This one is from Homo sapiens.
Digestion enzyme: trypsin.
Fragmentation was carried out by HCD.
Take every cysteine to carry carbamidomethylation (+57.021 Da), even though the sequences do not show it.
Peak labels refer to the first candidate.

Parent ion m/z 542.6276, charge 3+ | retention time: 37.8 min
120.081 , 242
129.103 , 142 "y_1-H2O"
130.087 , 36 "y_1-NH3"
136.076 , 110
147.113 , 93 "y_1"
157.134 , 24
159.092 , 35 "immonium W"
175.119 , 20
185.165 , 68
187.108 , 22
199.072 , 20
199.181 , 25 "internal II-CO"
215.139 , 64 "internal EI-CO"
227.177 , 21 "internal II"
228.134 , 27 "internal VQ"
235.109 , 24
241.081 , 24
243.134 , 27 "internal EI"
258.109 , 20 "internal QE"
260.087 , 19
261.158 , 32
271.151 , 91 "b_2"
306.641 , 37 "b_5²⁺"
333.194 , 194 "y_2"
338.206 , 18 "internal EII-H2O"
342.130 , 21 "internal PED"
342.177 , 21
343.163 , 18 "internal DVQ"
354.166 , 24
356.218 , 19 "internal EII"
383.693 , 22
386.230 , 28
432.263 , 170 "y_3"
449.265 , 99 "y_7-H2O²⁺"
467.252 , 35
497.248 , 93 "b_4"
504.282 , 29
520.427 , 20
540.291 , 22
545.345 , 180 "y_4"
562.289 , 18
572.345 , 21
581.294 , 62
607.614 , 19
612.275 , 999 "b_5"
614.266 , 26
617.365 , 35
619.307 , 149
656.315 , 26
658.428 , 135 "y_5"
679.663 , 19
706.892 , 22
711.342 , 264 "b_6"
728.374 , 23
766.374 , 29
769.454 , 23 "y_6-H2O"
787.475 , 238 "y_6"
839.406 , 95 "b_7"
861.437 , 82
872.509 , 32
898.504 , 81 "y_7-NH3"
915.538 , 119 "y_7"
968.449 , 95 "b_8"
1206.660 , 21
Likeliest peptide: RNPEDVQEIIVWK
Match probability: 99%
Monoisotopic mass: 1624.8573 Da; Taxon: Homo sapiens; Residues whose order the peaks leave open: R1-N2, P3-E4